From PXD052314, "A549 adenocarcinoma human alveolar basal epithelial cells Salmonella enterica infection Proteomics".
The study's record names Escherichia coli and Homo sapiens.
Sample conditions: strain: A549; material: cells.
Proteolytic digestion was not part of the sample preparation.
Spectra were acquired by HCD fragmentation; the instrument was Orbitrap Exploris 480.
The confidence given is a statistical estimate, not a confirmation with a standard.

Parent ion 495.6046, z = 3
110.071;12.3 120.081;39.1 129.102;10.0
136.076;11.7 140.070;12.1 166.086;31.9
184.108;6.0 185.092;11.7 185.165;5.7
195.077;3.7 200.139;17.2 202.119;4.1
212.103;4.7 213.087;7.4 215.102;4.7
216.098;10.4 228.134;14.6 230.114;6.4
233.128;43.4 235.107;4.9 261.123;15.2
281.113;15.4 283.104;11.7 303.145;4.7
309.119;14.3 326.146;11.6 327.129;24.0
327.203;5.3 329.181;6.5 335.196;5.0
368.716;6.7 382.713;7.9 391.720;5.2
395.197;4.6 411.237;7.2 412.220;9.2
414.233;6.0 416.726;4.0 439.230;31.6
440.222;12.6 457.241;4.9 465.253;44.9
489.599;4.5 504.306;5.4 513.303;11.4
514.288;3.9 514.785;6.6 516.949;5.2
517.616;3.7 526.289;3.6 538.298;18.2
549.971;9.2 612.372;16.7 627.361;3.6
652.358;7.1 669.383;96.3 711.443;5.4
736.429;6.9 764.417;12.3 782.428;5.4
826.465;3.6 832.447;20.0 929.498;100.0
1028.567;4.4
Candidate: QTNLVPYPRIHF, near certain
Modified residues: none
Molecular formula: C70H105N19O17
Calculated mass: 1483.7936 Da
Precursor error: -1.1 ppm
Share of listed intensity explained: 74%
Bond coverage: 7 of 11
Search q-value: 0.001
Observed mass: 1483.792 Da
Order not shown by the fragments: Q1-T2, N3-L4, P8-I10
Peak assignments: 929.498 -> y7 | 669.383 -> y5 | 465.253 -> y7++ | 233.128 -> int. PY-CO | 120.081 -> F immonium | 166.086 -> y1 | 439.230 -> b4-H2O | 327.129 -> b3-NH3 | 832.447 -> y6 | 538.298 -> b5-H2O | 200.139 -> int. NL-CO | 261.123 -> int. PY | 228.134 -> int. NL | 110.071 -> H immonium | 764.417 -> int. PYPRIH | 136.076 -> Y immonium | 326.146 -> b3-H2O | 216.098 -> int. TN | 213.087 -> b2-NH3 | 652.358 -> y5-NH3 | 514.785 -> y8++ | 329.181 -> int. TNL | 230.114 -> b2 | 504.306 -> int. PRIH | 327.203 -> int. NLV | 335.196 -> y5++ | 457.241 -> b4 | 303.145 -> y2 | 212.103 -> b2-H2O | 489.599 -> precursor-H2O+++ | 1028.567 -> y8 | 202.119 -> a2 | 416.726 -> y6++ | 627.361 -> int. PYPRI | 526.289 -> b9-H2O++